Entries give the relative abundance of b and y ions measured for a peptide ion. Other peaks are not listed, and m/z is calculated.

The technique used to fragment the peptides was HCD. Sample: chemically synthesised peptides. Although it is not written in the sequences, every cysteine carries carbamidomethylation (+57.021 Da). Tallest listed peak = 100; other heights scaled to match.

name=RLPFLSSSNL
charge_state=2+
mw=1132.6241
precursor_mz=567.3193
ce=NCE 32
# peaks
132.102 -- 31 "y1" | 246.145 -- 20 "y2" | 270.192 -- 27 "b2" | 314.202 -- 11 "b5^2+" | 333.177 -- 6 "y3"
357.719 -- 12 "b6^2+" | 367.245 -- 2 "b3" | 401.235 -- 1 "b7^2+" | 420.209 -- 2 "y4" | 507.241 -- 2 "y5"
514.314 -- 58 "b4" | 620.325 -- 2 "y6" | 627.398 -- 100 "b5" | 714.430 -- 56 "b6" | 801.462 -- 35 "b7"
864.446 -- 4 "y8" | 888.494 -- 49 "b8" | 1002.537 -- 51 "b9"
END

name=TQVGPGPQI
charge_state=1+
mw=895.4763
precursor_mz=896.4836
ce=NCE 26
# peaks
230.114 -- 2 "b2" | 329.182 -- 1 "b3" | 357.213 -- 20 "y3" | 386.203 -- 2 "b4" | 414.235 -- 5 "y4"
511.287 -- 95 "y5" | 540.278 -- 9 "b6" | 568.309 -- 100 "y6" | 667.377 -- 42 "y7" | 765.389 -- 11 "b8"
END

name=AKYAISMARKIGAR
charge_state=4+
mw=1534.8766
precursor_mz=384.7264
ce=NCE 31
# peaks
175.119 -- 13 "y1" | 200.139 -- 5 "b2" | 301.517 -- 2 "y8^3+" | 303.178 -- 7 "y3" | 330.527 -- 3 "y9^3+"
350.732 -- 2 "y6^2+" | 363.203 -- 7 "b3" | 368.222 -- 2 "y10^3+" | 386.251 -- 24 "y7^2+" | 416.262 -- 3 "y4"
434.240 -- 13 "b4" | 451.771 -- 30 "y8^2+" | 495.287 -- 100 "y9^2+" | 544.357 -- 3 "y5" | 547.324 -- 2 "b5"
551.829 -- 29 "y10^2+" | 587.348 -- 24 "y11^2+" | 668.880 -- 3 "y12^2+"
END

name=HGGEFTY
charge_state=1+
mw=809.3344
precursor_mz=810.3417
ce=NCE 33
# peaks
182.081 -- 5 "y1" | 195.088 -- 98 "b2" | 252.109 -- 27 "b3" | 283.129 -- 15 "y2" | 381.152 -- 100 "b4"
430.197 -- 5 "y3" | 528.220 -- 61 "b5" | 629.268 -- 29 "b6"
END

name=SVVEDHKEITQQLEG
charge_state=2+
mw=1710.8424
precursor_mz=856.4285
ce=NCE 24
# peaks
187.108 -- 15 "b2" | 286.176 -- 10 "b3" | 318.166 -- 7 "y3" | 446.225 -- 12 "y4" | 530.246 -- 6 "b5"
574.283 -- 8 "y5" | 591.809 -- 4 "y10^2+" | 633.820 -- 6 "b11^2+" | 667.305 -- 9 "b6" | 675.331 -- 13 "y6"
697.849 -- 53 "b12^2+" | 754.391 -- 92 "b13^2+" | 763.378 -- 21 "y13^2+" | 795.400 -- 7 "b7" | 818.912 -- 100 "b14^2+"
924.442 -- 6 "b8" | 1037.526 -- 26 "b9" | 1045.552 -- 7 "y9" | 1138.574 -- 12 "b10" | 1182.611 -- 9 "y10"
1266.632 -- 19 "b11" | 1297.638 -- 6 "y11" | 1394.691 -- 10 "b12"
END

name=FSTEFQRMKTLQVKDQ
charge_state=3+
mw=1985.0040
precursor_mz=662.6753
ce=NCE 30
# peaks
147.076 -- 75 "y1" | 235.108 -- 59 "b2" | 262.103 -- 54 "y2" | 336.155 -- 4 "b3" | 390.198 -- 67 "y3"
448.717 -- 5 "b7^2+" | 465.198 -- 11 "b4" | 480.280 -- 3 "y8^2+" | 489.267 -- 41 "y4" | 578.284 -- 8 "b9^2+"
612.266 -- 4 "b5" | 617.325 -- 33 "y5" | 623.850 -- 11 "y10^2+" | 628.808 -- 23 "b10^2+" | 687.880 -- 18 "y11^2+"
730.409 -- 26 "y6" | 761.414 -- 49 "y12^2+" | 798.914 -- 11 "b13^2+" | 825.935 -- 38 "y13^2+" | 831.457 -- 29 "y7"
862.961 -- 17 "b14^2+" | 876.459 -- 85 "y14^2+" | 919.975 -- 83 "y15^2+" | 920.475 -- 100 "b15^2+" | 959.552 -- 6 "y8"
1027.467 -- 8 "b8" | 1155.562 -- 10 "b9"
END

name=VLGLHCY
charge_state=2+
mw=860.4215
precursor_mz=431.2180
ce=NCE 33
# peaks
182.081 -- 5 "y1" | 213.160 -- 24 "b2" | 270.181 -- 3 "b3" | 342.112 -- 42 "y2" | 381.684 -- 4 "y6^2+"
479.171 -- 100 "y3" | 592.255 -- 7 "y4" | 649.276 -- 92 "y5" | 762.360 -- 44 "y6"
END

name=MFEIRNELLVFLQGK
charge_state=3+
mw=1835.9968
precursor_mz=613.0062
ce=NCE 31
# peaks
147.113 -- 18 "y1" | 204.134 -- 20 "y2" | 279.116 -- 25 "b2" | 332.193 -- 26 "y3" | 408.159 -- 11 "b3"
445.277 -- 23 "y4" | 460.718 -- 27 "b7^2+" | 517.260 -- 11 "b8^2+" | 592.345 -- 85 "y5" | 677.344 -- 6 "b5"
691.414 -- 71 "y6" | 715.430 -- 45 "y12^2+" | 779.951 -- 100 "y13^2+" | 804.498 -- 38 "y7" | 853.485 -- 74 "y14^2+"
917.582 -- 8 "y8" | 920.429 -- 38 "b7" | 1033.514 -- 47 "b8" | 1146.598 -- 23 "b9"
END

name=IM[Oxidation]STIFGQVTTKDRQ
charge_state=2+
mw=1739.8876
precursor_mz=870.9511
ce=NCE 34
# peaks
147.076 -- 3 "y1" | 261.127 -- 35 "b2" | 303.178 -- 28 "y2" | 348.159 -- 9 "b3" | 418.204 -- 9 "y3"
449.206 -- 13 "b4" | 488.265 -- 1 "y8^2+" | 516.775 -- 3 "y9^2+" | 546.299 -- 7 "y4" | 562.291 -- 3 "b5"
590.309 -- 11 "y10^2+" | 646.852 -- 4 "y11^2+" | 647.347 -- 13 "y5" | 697.375 -- 5 "y12^2+" | 740.891 -- 9 "y13^2+"
748.395 -- 30 "y6" | 797.917 -- 1 "b14^2+" | 814.409 -- 4 "y14^2+" | 847.463 -- 23 "y7" | 975.522 -- 13 "y8"
1032.543 -- 73 "y9" | 1179.612 -- 100 "y10" | 1292.696 -- 26 "y11" | 1393.743 -- 11 "y12" | 1480.775 -- 41 "y13"
END

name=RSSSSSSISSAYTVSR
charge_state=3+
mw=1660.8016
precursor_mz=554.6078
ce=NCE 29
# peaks
175.119 -- 10 "y1" | 262.151 -- 10 "y2" | 313.169 -- 6 "y5^2+" | 340.154 -- 4 "b7^2+" | 361.219 -- 17 "y3"
396.696 -- 9 "b8^2+" | 418.204 -- 2 "b4" | 435.719 -- 2 "y8^2+" | 440.212 -- 24 "b9^2+" | 462.267 -- 43 "y4"
483.728 -- 2 "b10^2+" | 505.237 -- 8 "b5" | 519.247 -- 8 "b11^2+" | 592.269 -- 14 "b6" | 622.810 -- 2 "y12^2+"
625.330 -- 100 "y5" | 651.302 -- 9 "b13^2+" | 679.301 -- 92 "b7" | 696.367 -- 40 "y6" | 700.836 -- 5 "b14^2+"
709.842 -- 10 "y14^2+" | 783.400 -- 52 "y7" | 792.385 -- 37 "b8" | 870.432 -- 83 "y8" | 879.417 -- 10 "b9"
966.449 -- 6 "b10" | 983.516 -- 4 "y9" | 1037.486 -- 12 "b11"
END

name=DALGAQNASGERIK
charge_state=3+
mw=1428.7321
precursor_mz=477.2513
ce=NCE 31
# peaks
147.113 -- 24 "y1" | 187.071 -- 34 "b2" | 260.197 -- 2 "y2" | 345.201 -- 2 "y6^2+" | 380.719 -- 5 "y7^2+"
416.298 -- 2 "y3" | 437.741 -- 3 "y8^2+" | 501.770 -- 9 "y9^2+" | 537.289 -- 14 "y10^2+" | 565.799 -- 100 "y11^2+"
602.362 -- 17 "y5" | 622.341 -- 45 "y12^2+" | 657.860 -- 5 "y13^2+" | 689.394 -- 40 "y6" | 760.431 -- 26 "y7"
874.474 -- 18 "y8"
END